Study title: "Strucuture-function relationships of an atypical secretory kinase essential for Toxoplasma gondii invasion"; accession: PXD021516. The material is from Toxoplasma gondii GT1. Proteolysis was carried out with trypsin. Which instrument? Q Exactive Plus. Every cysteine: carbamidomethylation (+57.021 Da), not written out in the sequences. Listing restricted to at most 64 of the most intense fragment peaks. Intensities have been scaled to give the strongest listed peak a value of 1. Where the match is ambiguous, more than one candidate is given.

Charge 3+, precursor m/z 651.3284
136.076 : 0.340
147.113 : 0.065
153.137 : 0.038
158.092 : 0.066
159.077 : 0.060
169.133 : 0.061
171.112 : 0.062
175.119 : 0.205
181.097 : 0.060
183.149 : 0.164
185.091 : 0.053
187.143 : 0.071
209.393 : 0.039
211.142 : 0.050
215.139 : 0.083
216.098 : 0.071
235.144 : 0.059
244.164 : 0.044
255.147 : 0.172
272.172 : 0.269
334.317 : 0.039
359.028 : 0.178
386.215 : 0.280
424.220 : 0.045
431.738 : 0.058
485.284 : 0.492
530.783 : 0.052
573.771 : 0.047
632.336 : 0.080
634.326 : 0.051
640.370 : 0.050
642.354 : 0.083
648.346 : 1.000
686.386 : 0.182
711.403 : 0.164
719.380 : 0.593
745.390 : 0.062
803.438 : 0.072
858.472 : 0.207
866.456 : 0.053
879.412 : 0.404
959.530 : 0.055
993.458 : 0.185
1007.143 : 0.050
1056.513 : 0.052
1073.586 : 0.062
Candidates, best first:
- LPSKDVAFTNCAYVNPR: 0.99
Mods: only the fixed ones
Calculated mass: 1950.9622 Da
Precursor error: +0.6 ppm
Explained intensity: 74%
Backbone bonds with an ion: 12 of 16
Protein match: Vesicle-fusing ATPase (TGGT1_318510, A0A125YPA5)
Precursor neutral mass: 1950.963 Da
Stretches of unproven order: L1-P2, S3-V6
Fragment assignments: 136.076 is immonium Y; 158.092 is y1-17; 171.112 is internal-VA; 175.119 is y1; 183.149 is a2; 185.091 is internal-PS; 211.142 is b2; 216.098 is internal-TN; 255.147 is y2-17; 272.172 is y2; 386.215 is y3; 485.284 is y4; 640.370 is b6; 648.346 is y5; 711.403 is b7; 719.380 is y6; 858.472 is b8; 879.412 is y7; 959.530 is b9; 993.458 is y8